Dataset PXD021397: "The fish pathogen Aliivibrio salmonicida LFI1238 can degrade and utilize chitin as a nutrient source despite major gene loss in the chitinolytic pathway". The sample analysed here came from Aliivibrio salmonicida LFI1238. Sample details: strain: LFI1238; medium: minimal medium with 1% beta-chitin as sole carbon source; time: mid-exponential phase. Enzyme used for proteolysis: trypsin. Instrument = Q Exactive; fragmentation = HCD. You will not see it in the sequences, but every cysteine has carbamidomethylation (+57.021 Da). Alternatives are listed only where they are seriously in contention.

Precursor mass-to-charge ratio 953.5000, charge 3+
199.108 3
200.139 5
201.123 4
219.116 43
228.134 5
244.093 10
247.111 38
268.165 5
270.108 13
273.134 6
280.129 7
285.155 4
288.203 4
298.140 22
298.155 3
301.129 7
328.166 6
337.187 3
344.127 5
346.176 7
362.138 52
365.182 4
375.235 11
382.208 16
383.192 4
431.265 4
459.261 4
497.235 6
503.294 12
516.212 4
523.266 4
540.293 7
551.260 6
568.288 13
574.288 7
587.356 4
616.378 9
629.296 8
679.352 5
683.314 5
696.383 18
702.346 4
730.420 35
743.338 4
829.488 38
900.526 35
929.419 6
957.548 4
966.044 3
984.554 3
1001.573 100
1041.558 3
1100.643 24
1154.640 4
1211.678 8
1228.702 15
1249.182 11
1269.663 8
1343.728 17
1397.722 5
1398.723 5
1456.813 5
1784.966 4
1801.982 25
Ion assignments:
ion	m/z
y9	1001.573
b3	362.138
a2	219.116
b2	247.111
y7	829.488
y8	900.526
y6	730.420
y16	1801.982
y10	1100.643
b3-CH4SO	298.140
internal-PGLNWK	696.383
y12	1343.728
internal-PGLN	382.208
y11	1228.702
internal-PGLNW	568.288
internal-DPG	270.108
y4	503.294
y3	375.235
y22++	1249.182
internal-DQ	244.093
y5	616.378
b6	629.296
y11-NH3	1211.678
internal-PTFID	574.288
internal-NW	301.129
internal-PTF	346.176
internal-NW-CO	273.134
internal-PTF-H2O	328.166
b8	929.419
b3-H2O	344.127
y13	1456.813
internal-PGL	268.165
internal-LN	228.134
internal-LN-CO	200.139
internal-PTFI	459.261
internal-VT	201.123
b7	743.338
internal-DPGL	383.192
b5	516.212
y16-NH3	1784.966
internal-PTFIDQ	702.346
y2	288.203
internal-GLN	285.155
y9-NH3	984.554
internal-PT	199.108
Possible identities: {"M(+15.99)VDPGLNWKPTFIDQVTAVNIQSIR": 0.99}
Chemical formula: C128H204N34O38S; Precursor error: -0.5 ppm; Matched intensity: 88%; Backbone bonds with an ion: 19 of 24; Residues the ladder does not order: M1-V2, P4-G5, P10-F12, I24-R25